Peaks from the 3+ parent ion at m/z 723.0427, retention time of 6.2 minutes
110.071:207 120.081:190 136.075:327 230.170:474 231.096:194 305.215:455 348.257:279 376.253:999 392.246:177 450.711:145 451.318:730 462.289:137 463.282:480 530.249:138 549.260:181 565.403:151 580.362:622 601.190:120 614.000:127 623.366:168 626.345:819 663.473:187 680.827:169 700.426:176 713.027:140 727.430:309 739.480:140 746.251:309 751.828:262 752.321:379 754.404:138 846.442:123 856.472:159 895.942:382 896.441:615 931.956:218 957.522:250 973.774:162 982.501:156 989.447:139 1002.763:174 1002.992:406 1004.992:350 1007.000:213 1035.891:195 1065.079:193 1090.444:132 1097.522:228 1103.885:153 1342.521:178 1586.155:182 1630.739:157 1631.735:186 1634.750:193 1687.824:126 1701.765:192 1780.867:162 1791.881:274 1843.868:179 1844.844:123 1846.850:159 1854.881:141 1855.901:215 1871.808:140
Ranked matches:
  [TMTpro]-SAYQNNDITEFEK[TMTpro] (99%)
Precursor mass error: -1.3 ppm
Matched intensity: 31%
Taxon: Homo sapiens
Order not shown by the fragments: N5-D7
Explained peaks: y(1) 451.318 | y(2) 580.362 | y(3) 727.430 | y(4) 856.472 | y(5) 957.522 | b(1) 392.246 | b(2) 463.282 | b(3) 626.345 | b(4) 754.404 | b(7) 1097.522 | y(11)-NH3 1687.824 | immonium F 120.081 | immonium Y 136.075 | whole tag 305.215

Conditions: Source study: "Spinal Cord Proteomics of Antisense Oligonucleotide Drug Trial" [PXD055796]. Sample organism: Homo sapiens. Experimental condition: run type: fraction series; material: spinal cord tissue; extract: high-pH reversed-phase peptide fraction; fraction: 60. Protease for the digest: trypsin. The fragmentation method was HCD, and the measurements were made on Orbitrap Astral.